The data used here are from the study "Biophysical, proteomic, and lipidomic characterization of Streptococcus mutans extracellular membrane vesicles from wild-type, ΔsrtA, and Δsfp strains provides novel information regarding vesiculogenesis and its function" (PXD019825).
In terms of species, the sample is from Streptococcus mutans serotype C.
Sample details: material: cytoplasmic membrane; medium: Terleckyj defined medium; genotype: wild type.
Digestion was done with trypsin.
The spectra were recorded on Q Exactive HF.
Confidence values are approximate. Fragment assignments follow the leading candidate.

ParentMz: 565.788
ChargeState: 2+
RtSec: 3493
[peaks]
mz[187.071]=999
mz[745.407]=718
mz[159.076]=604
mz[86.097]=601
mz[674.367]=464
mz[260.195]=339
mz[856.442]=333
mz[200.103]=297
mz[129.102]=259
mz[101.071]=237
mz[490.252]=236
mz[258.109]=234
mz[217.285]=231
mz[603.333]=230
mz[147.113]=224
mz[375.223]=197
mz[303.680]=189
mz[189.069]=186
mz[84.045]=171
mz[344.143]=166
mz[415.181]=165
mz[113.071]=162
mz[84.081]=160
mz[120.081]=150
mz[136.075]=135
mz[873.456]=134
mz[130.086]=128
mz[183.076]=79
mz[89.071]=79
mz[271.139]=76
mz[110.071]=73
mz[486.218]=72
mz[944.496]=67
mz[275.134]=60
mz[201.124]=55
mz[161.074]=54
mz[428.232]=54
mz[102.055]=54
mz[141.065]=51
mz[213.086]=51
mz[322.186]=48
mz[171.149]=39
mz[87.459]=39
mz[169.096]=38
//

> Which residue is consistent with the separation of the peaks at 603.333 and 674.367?
A gap of 71.034 fits alanine (A), residue mass 71.037.

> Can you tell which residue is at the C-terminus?
Lysine, K.

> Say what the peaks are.
147.113 y1+ +K, 260.195 y2+ +L, 375.223 y3+ +D, 490.252 y4+ +D, 603.333 y5+ +L, 674.367 y6+ +A, 745.407 y7+ +A, 873.456 y8+ +Q, 944.496 y9+ +A, 187.071 b2+ +DA, 258.109 b3+ +A, 129.102 y1-H2O+, 130.086 y1-NH3+, 856.442 y8-NH3+, 428.232 y8-H2O++, 159.076 a2+, 200.103 internal-AQ, 271.139 internal-AAQ, 344.143 internal-LDD, 415.181 internal-ALDD, 84.045 imm(Q-NH3), 84.081 imm(K-NH3), 86.097 imm(L/I), 101.071 imm(Q)

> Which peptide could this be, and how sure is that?
DAAQAALDDLK
Estimated confidence: 0.99

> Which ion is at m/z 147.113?
The peak at m/z 147.113 is the ion y1+, which here means the last residue (K), charge 1+.

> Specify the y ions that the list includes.
y1, y2, y3, y4, y5, y6, y7, y8 and y9.